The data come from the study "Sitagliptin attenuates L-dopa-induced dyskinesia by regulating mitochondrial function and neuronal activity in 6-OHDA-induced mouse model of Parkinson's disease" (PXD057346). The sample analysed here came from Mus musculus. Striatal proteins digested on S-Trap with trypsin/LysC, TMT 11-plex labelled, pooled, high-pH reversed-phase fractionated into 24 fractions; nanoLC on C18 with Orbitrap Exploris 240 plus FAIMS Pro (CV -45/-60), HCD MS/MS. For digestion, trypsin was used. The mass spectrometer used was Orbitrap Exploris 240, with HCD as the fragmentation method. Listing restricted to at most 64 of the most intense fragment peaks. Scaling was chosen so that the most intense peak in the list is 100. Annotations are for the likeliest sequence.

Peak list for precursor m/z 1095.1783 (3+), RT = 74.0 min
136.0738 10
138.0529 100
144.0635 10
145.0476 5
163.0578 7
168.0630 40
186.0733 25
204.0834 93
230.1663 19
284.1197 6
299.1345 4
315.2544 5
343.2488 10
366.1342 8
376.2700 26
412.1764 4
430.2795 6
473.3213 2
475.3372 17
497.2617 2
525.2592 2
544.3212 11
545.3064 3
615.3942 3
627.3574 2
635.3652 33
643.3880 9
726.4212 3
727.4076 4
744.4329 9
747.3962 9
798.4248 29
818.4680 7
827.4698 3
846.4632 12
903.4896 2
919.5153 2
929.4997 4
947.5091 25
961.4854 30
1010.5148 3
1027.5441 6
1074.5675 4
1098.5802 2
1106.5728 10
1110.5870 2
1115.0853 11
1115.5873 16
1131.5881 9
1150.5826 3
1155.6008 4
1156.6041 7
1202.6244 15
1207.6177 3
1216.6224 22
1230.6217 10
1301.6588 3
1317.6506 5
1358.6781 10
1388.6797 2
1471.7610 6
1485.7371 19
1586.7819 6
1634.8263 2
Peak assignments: {"376.2700": "y_1", "475.3372": "y_2", "635.3652": "y_3", "798.4248": "y_4", "961.4854": "y_5", "1074.5675": "y_6", "1131.5881": "y_7", "1202.6244": "y_8", "1317.6506": "y_9", "1485.7371": "y_11", "1586.7819": "y_12", "343.2488": "b_1", "430.2795": "b_2", "544.3212": "b_3", "643.3880": "b_4", "744.4329": "b_5", "1027.5441": "b_8", "1098.5802": "b_9", "1155.6008": "b_10", "726.4212": "b_5-H2O", "727.4076": "b_5-NH3", "315.2544": "a_1", "615.3942": "a_4", "138.0529": "ox HexNAc fragment", "144.0635": "ox HexNAc fragment", "168.0630": "ox HexNAc-2H2O", "186.0733": "ox HexNAc-H2O", "204.0834": "ox HexNAc", "366.1342": "ox HexHexNAc", "1115.0853": "Y0 2+", "1216.6224": "Y1 2+", "284.1197": "int. PAD", "412.1764": "int. PADAG", "525.2592": "int. PADAGI", "136.0738": "imm. Y", "230.1663": "cleaved tag", "1115.5873": "Y0 2+ iso1"}
Candidate: [+229.1629]-ISNVTPADAGIYYC[+57.0215]VK[+229.1629] with an N-glycan of about 1054 Da, composition not settled
Assignment confidence: 0.90
Neutral mass: 3282.513 Da